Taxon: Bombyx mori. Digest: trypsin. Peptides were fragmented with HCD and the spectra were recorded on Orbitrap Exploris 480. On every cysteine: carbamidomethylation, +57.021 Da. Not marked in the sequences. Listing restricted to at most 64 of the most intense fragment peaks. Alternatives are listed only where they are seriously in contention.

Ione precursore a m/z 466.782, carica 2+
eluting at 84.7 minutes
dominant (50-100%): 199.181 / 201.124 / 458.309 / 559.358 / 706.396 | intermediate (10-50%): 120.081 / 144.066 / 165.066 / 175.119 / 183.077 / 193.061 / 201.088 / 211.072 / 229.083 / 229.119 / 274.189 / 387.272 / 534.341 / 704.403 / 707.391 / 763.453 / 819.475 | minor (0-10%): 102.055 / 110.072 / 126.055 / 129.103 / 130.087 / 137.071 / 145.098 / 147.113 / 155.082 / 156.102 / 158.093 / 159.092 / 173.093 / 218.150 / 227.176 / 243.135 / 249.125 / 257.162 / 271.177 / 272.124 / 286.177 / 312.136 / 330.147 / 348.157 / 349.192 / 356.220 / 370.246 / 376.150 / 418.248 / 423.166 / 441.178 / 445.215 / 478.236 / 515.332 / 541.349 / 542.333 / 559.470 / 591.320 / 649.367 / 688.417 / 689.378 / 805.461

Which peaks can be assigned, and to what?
{"706.396": "y6+", "199.181": "a2+", "120.081": "imm(F)", "175.119": "y1+", "534.341": "y4+", "819.475": "y7+", "227.176": "b2+", "271.177": "y2-NH3+", "649.367": "y5+", "158.093": "y1-NH3+", "272.124": "int. GDV", "418.248": "y3-NH3+"}

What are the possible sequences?
IIGDVFIR
Probability: 95%
Further peaks fit a co-eluting peptide: DILLEMAK [z=2] - y1+ 147.113, y2+ 218.150, b2+ 229.119, y3+ 349.192, y4+ 478.236, y5+ 591.320, y6+ 704.403